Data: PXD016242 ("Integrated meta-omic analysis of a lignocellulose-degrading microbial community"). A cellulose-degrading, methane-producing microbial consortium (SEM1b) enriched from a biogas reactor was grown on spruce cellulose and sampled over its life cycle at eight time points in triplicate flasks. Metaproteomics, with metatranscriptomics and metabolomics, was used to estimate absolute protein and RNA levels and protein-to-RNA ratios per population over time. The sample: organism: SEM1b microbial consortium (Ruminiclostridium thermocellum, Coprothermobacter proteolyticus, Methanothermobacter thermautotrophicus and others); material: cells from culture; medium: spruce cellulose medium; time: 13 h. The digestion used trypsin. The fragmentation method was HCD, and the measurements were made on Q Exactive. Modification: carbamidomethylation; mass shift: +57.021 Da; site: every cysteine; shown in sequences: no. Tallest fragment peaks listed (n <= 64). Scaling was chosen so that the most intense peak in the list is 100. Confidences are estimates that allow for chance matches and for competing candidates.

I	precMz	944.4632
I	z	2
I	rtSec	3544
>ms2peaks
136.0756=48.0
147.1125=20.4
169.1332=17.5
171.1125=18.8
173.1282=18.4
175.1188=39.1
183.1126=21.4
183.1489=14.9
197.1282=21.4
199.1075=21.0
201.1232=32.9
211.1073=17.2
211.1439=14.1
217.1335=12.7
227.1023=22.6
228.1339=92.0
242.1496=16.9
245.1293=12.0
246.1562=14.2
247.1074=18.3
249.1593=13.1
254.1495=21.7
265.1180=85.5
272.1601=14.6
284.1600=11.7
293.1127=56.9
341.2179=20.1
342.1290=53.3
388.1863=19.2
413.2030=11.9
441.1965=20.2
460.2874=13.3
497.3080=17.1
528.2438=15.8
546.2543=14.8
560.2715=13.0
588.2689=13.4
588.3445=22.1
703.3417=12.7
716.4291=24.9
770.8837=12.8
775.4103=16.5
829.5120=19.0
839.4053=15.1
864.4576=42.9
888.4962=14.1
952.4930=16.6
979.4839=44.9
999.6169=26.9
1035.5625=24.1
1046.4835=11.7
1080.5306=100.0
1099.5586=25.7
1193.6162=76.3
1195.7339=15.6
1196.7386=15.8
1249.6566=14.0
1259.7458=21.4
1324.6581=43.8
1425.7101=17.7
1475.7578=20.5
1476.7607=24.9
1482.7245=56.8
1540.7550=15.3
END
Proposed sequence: EYLGTMLTDFEQTLAR, almost certain, 99%
Elemental formula: C83H130N20O28S | Intensity explained: 46% | Bond coverage: 12 of 15 | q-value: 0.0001 | Protein match: Dipeptide transport system permease protein DppC (COPRO5265_0638, B5Y896) | Residues: 100-115 | Neutral mass: 1886.912 Da
Fragment matches: imm(Y) at 136.0756 | internal-LG at 171.1125 | y1 at 175.1188 | internal-ML at 245.1293 | y2 at 246.1562 | internal-LGT-H2O at 254.1495 | a2 at 265.1180 | internal-LGT at 272.1601 | b2 at 293.1127 | b3-H2O at 388.1863 | y4 at 460.2874 | b5-H2O at 546.2543 | y5 at 588.3445 | y7 at 864.4576 | y8 at 979.4839 | y9 at 1080.5306 | y10 at 1193.6162 | y11 at 1324.6581 | y12 at 1425.7101 | y13 at 1482.7245
Probable second peptide in the scan: VQLSTVLM[+15.9949]GIISQQLIK [z=2] - y1 at 147.1125 | b2 at 228.1339 | b3 at 341.2179 | y6 at 716.4291 | y7 at 829.5120 | y9 at 999.6169 | y11 at 1259.7458